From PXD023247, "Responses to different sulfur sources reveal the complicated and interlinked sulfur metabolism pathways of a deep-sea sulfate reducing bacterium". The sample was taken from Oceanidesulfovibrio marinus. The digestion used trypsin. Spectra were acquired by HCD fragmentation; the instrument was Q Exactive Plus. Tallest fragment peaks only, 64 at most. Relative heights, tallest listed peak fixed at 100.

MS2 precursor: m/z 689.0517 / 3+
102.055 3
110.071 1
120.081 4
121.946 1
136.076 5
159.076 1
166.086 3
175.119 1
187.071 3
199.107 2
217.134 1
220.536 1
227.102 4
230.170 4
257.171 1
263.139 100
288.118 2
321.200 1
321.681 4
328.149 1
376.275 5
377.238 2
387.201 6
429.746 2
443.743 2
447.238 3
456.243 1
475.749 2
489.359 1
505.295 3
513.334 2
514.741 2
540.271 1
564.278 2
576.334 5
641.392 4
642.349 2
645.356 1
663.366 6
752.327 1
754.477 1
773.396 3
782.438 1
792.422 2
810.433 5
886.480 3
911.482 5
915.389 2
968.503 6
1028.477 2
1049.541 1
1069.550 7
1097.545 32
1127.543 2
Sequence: (tmt)-DEYDYLVLAIGAHK(tmt)
Chance of being right: 90%
Other contenders: nothing close
Molecular formula: C90[13C]8H151N19[15N]2O27
Calculated monoisotopic mass: 2064.1297 Da
Error: +1.7 ppm
Explained intensity: 13%
Bonds covered: 8 of 13
From protein: 4Fe-4S dicluster domain-containing protein (E8L03_08560, A0ABX6NFQ7)
Residues: 480-493
Protein's organism: Oceanidesulfovibrio marinus
Order not fixed by the main ion series: D1-D4, L8-A9, G11-A12
Peak annotations:
102.055 3 imm E
110.071 1 imm H
120.081 4 ?
121.946 1 ?
136.076 5 imm Y
159.076 1 ?
166.086 3 ?
175.119 1 ?
187.071 3 ?
199.107 2 ?
217.134 1 ?
220.536 1 ?
227.102 4 ?
230.170 4 cleaved tag
257.171 1 y2++
263.139 100 ?
288.118 2 ?
321.200 1 y4++
321.681 4 ?
328.149 1 ?
376.275 5 y1+
377.238 2 ?
387.201 6 ?
429.746 2 ?
443.743 2 ?
447.238 3 ?
456.243 1 ?
475.749 2 ?
489.359 1 ?
505.295 3 ?
513.334 2 y2+
514.741 2 ?
540.271 1 ?
564.278 2 ?
576.334 5 ?
641.392 4 y4+
642.349 2 ?
645.356 1 ?
663.366 6 ?
752.327 1 b4+
754.477 1 y5+
773.396 3 ?
782.438 1 ?
792.422 2 ?
810.433 5 ?
886.480 3 ?
911.482 5 ?
915.389 2 b5+
968.503 6 ?
1028.477 2 b6+
1049.541 1 ?
1069.550 7 ?
1097.545 32 ?
1127.543 2 b7+